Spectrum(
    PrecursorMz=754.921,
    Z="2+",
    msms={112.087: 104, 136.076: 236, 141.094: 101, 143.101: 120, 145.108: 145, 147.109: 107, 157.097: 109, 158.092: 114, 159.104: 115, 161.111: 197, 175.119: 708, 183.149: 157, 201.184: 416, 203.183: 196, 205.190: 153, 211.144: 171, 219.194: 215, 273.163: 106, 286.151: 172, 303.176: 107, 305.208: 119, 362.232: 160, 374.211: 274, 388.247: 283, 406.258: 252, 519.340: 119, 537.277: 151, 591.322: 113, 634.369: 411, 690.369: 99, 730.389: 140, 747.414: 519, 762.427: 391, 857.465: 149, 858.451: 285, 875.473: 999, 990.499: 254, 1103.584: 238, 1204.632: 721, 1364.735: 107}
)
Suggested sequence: (+304.21)-TLDQPLYAQR
P(correct): 0.99
Mods: an iTRAQ 8-plex tag on the N-terminus
Chemical formula: C60[13C]7H109N18[15N]O20
Cleavages seen: 8 of 9
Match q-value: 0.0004
Protein: Coatomer subunit alpha (PHATRDRAFT_21929, B7G4Z7)
Taxon: Phaeodactylum tricornutum
Measured neutral mass: 1507.827 Da
Peaks accounted for: Imm-R-NH3 112.087; Imm-Y 136.076; y1-NH3 158.092; y1 175.119; internal PL-CO 183.149; internal PL 211.144; y2-NH3 286.151; y2 303.176; y3 374.211; b1 406.258; b2 519.340; y4 537.277; b3 634.369; y6-NH3 730.389; y6 747.414; b4 762.427; y7-NH3 858.451; y7 875.473; y8 990.499; y9 1103.584

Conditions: Taxonomy: Phaeodactylum tricornutum. Sample details: material: cells. Proteins were proteolysed with trypsin. Instrument for these spectra: LTQ Orbitrap Velos.